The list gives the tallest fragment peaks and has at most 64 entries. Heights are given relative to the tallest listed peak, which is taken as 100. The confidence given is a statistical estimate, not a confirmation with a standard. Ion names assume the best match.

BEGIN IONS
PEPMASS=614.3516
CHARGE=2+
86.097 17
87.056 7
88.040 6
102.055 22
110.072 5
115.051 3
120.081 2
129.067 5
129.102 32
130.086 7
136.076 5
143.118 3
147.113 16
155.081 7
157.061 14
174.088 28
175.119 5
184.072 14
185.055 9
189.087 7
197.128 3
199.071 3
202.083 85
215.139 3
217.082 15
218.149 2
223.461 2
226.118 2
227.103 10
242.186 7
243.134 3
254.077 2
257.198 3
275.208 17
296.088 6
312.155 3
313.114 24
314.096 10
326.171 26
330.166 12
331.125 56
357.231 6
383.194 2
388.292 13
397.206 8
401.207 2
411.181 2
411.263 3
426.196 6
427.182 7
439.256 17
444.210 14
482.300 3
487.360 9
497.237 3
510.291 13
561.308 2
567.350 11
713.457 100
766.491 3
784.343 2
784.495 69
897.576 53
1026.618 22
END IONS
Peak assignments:
y6	713.46
b2	202.08
y7	784.50
b3	331.13
y8	897.58
y1-H2O	129.10
a2	174.09
internal PEV	326.17
b3-H2O	313.11
y9	1026.62
Imm-E	102.06
Imm-L/I	86.10
internal PEVL	439.26
y2	275.21
y1	147.11
internal SE	217.08
b4	444.21
b2-H2O	184.07
y3	388.29
internal SEL	330.17
internal PEVLK	567.35
b3-NH3	314.10
internal PE	227.10
b2-NH3	185.06
y4	487.36
internal APEV	397.21
internal LK	242.19
y1-NH3	130.09
b4-NH3	427.18
internal SE-CO	189.09
a1	87.06
y6^2	357.23
b4-H2O	426.20
internal SEL-H2O	312.16
internal EL-CO	215.14
internal EL	243.13
y2-H2O	257.20
internal SE-H2O	199.07
b5-H2O	497.24
Proposed sequence: NSELAPEVLKK, almost certain, 99%
Modifications: none | Monoisotopic mass: 1226.6871 Da | Mass error: +1.3 ppm | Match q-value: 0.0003 | Source protein: Citrate synthase (BJF96_g6289, A0A2J8DUW6) | Termini: one end was not made by the enzyme

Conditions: The sample was taken from Verticillium dahliae JR2. Sample conditions: strain: JR2; material: mycelium; medium: simulated xylem medium; time: 2 days; extract: GFP pull-down eluate. Digestion of the proteins employed trypsin. Acquisition was done on Q Exactive HF. Processing: isotope clusters collapsed and converted to charge 1; other peaks left as measured.